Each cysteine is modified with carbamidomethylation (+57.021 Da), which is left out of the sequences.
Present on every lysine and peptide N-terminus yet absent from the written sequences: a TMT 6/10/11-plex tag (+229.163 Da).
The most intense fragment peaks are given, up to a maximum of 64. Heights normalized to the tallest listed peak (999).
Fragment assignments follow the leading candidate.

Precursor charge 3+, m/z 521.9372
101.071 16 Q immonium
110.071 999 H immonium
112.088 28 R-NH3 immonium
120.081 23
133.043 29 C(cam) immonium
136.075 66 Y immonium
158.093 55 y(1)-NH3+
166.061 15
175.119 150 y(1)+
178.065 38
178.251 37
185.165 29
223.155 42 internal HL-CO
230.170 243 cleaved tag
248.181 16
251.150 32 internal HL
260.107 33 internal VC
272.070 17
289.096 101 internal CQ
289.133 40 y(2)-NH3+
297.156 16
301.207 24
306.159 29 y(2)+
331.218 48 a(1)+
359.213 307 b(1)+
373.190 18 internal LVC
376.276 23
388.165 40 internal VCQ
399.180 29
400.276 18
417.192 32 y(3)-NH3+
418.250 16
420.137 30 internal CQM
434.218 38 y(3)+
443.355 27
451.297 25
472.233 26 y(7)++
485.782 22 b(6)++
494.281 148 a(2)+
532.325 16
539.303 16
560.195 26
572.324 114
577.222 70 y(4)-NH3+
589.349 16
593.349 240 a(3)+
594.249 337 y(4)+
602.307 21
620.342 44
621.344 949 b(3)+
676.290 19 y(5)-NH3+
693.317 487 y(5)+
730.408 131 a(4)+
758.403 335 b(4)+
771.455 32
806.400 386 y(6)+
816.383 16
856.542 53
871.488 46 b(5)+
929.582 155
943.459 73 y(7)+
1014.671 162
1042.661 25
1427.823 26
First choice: EYVHLVCQMR
Estimated probability: 99%
Modified residues: only the fixed ones | Precursor mass error: -0.2 ppm | Share of listed intensity explained: 84% | Bonds covered: 8 of 9 | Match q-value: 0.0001 | Organism: Homo sapiens | Precursor neutral mass: 1562.790 Da | Stretches of unproven order: Y2-V3

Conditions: The biological material was derived from Homo sapiens. Cleavage enzyme: trypsin. Spectra from Q Exactive.